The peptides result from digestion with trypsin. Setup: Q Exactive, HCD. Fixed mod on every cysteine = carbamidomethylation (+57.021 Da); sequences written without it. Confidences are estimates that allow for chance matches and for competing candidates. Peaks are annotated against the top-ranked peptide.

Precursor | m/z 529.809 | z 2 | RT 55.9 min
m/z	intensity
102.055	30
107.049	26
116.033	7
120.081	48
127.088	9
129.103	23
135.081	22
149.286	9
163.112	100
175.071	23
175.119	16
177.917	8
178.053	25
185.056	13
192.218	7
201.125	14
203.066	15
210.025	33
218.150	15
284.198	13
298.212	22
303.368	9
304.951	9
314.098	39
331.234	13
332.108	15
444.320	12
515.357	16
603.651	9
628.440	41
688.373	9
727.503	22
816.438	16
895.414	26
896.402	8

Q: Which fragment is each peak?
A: 218.150 -> y_2 +AK; 331.234 -> y_3 +L; 444.320 -> y_4 +L; 515.357 -> y_5 +A; 628.440 -> y_6 +L; 727.503 -> y_7 +V; 203.066 -> b_2 +DS; 332.108 -> b_3 +E; 129.103 -> y_1-H2O; 201.125 -> y_2-NH3; 185.056 -> b_2-H2O; 314.098 -> b_3-H2O; 175.071 -> a_2; 284.198 -> int(VLA); 298.212 -> int(LAL); 102.055 -> immonium E

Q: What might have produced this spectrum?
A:
* DSEVLALLAK (0.99)